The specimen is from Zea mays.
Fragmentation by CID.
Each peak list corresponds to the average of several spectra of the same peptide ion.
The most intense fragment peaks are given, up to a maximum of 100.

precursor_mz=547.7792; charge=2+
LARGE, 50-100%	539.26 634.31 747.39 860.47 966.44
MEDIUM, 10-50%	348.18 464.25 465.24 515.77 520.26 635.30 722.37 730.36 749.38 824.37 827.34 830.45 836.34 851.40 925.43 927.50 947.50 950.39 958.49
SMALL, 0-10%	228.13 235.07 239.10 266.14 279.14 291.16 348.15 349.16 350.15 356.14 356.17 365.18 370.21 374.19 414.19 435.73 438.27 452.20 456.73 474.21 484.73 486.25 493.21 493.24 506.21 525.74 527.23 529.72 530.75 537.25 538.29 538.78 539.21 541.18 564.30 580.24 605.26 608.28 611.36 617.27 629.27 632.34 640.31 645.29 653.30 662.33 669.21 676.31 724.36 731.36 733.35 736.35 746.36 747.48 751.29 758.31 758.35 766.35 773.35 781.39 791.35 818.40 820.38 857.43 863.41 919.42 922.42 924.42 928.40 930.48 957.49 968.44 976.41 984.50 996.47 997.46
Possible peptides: {"M(ox)SILNTAGSGK": "99%"}
Theoretical neutral mass: 1093.5438 Da; Share of listed intensity explained: 41%; Bonds covered: 8 of 10
Ion assignments: 291.16 -> y_3, 348.18 -> y_4, 520.26 -> y_6, 634.31 -> y_7, 747.39 -> y_8, 374.19 -> y_8 2+, 860.47 -> y_9, 947.50 -> y_10, 235.07 -> b_2, 348.15 -> b_3, 676.31 -> b_6, 617.27 -> y_7-NH3, 730.36 -> y_8-NH3, 365.18 -> y_8-H2O 2+, 930.48 -> y_10-NH3, 465.24 -> y_10-H2O 2+, 515.77 -> parent-CH4SO 2+, 538.78 -> parent-H2O 2+, 539.26 -> parent-NH3 2+, 731.36 -> y_8-NH3 isotope